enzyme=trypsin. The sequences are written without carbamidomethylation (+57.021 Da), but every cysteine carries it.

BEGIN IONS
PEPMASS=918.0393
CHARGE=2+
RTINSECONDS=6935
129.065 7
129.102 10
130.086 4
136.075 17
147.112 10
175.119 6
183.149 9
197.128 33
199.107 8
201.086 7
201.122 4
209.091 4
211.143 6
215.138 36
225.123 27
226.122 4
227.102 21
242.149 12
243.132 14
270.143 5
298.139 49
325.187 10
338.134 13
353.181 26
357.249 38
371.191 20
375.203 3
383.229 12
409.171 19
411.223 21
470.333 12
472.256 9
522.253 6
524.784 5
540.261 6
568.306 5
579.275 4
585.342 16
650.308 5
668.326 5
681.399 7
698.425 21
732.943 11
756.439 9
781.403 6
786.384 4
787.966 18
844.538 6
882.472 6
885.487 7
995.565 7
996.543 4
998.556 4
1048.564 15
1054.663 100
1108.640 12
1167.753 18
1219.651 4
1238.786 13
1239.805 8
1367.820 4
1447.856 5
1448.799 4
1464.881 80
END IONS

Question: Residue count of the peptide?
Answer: Peptide length = 16 residues.

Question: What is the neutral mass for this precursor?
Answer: A neutral mass of 1834.064 Da follows from (m/z − 1.00728) × 2.

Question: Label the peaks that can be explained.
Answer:
ion	m/z
y_1-H2O	129.102
y_1-NH3	130.086
y_1	147.112
int LP-CO	183.149
int PE-CO	199.107
int EA	201.086
int PE-H2O	209.091
int LP	211.143
a_2	215.138
b_2-H2O	225.123
int PE	227.102
int IQ	242.149
b_2	243.132
int PEA	298.139
int PIN	325.187
b_3-H2O	353.181
y_3	357.249
b_3	371.191
int INF	375.203
int PEAL	411.223
y_4	470.333
int PINF	472.256
b_5-H2O	579.275
int PINFL	585.342
b_6-H2O	650.308
b_6	668.326
int PINFLL	698.425
y_13++	732.943
b_7	781.403
y_14-H2O++	787.966
y_9	1054.663
y_10	1167.753
y_11	1238.786
y_12	1367.820
y_13-NH3	1447.856
y_13	1464.881

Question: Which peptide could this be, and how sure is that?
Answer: EIQPEALPINFLLPIK
ID confidence: 0.99

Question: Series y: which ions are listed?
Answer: y1, y3, y4, y9, y10, y11, y12 and y13.

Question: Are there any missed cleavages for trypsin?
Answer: No site was missed.

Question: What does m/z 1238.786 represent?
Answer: m/z 1238.786 is y_11: the last 11 residues (ALPINFLLPIK), charge 1+.